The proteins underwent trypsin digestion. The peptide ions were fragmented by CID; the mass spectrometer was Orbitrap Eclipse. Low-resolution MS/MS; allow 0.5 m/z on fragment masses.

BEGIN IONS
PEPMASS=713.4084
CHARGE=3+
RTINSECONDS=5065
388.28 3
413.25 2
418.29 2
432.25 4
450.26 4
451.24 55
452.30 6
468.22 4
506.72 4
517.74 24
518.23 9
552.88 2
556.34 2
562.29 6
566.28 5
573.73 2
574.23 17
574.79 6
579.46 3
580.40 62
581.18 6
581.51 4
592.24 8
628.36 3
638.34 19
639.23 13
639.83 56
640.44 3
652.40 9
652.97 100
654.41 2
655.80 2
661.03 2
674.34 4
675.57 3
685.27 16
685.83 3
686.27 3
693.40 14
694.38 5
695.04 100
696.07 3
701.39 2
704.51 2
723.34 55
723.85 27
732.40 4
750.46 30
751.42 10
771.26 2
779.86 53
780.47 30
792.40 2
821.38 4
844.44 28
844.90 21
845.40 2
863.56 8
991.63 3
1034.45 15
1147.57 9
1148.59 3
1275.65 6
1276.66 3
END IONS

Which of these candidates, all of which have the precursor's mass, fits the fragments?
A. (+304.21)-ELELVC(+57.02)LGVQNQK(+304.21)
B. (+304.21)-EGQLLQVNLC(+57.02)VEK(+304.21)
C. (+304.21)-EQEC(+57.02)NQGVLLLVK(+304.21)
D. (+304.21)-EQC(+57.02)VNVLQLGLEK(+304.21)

Final answer: D, (+304.21)-EQC(+57.02)VNVLQLGLEK(+304.21).

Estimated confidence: 99%
Fragment annotation: b9^2+ (695.04); y2 (580.40); y1 (451.24); b10^2+ (723.34); b11^2+ (779.86); y4 (750.46); b6^2+ (517.74); b12^2+ (844.90); b8^2+ (638.34); b7^2+ (574.23); b6 (1034.45); y3 (693.40); y4 13C (751.42); b7 (1147.57); y5 (863.56); b8 (1275.65); y1 13C (452.30); y4-H2O (732.40); b4 (821.38); y5^2+ (432.25); b7 13C (1148.59); y6 (991.63); b8 13C (1276.66); b9-H2O^2+ (685.83); y7^2+ (552.88)